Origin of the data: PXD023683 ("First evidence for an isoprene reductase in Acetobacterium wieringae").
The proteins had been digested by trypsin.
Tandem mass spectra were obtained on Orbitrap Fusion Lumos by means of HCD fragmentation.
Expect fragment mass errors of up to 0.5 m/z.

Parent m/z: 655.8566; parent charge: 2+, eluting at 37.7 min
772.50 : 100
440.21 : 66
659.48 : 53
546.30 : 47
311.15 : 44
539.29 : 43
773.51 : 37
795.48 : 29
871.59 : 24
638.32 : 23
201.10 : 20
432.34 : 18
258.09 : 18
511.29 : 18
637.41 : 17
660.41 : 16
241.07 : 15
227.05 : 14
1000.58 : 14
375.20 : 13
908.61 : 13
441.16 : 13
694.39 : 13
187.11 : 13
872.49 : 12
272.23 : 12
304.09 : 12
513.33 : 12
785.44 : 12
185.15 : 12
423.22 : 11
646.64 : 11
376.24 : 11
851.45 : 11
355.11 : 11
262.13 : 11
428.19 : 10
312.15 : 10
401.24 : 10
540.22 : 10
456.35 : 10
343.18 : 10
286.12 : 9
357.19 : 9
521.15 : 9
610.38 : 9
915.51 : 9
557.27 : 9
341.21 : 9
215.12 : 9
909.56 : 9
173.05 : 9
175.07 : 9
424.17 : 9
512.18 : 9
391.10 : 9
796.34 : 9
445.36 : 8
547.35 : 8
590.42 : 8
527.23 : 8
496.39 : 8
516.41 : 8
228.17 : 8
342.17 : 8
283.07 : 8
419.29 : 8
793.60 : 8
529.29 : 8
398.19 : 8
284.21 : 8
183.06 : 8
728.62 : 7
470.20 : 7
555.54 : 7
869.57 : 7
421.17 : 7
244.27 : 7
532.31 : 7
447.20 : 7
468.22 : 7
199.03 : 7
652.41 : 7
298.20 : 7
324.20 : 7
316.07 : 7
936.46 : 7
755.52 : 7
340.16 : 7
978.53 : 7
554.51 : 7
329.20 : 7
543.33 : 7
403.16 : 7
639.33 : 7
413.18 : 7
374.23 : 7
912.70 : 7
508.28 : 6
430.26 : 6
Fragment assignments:
175.07 → y1
183.06 → b2
244.27 → y2-H2O
262.13 → y2
311.15 → b3
375.20 → y3
423.22 → b4-NH3
432.34 → y4
440.21 → b4
441.16 → b4 isotope
511.29 → a5
529.29 → y5-NH3
539.29 → b5
540.22 → b5 isotope
546.30 → y5
547.35 → y5 isotope
652.41 → b6
659.48 → y6
660.41 → y6 isotope
755.52 → y7-NH3
772.50 → y7
773.51 → y7 isotope
871.59 → y8
872.49 → y8 isotope
936.46 → b9
1000.58 → y9
Hits:
1. (pyro)-QAQEVLINGLSR (confidence 0.99)
Elemental formula: C56H95N17O19
Calculated mass: 1309.6990 Da
Mass error: -0.3 ppm
Matched intensity: 46%
Backbone bonds with an ion: 10 of 11
Observed mass: 1309.699 Da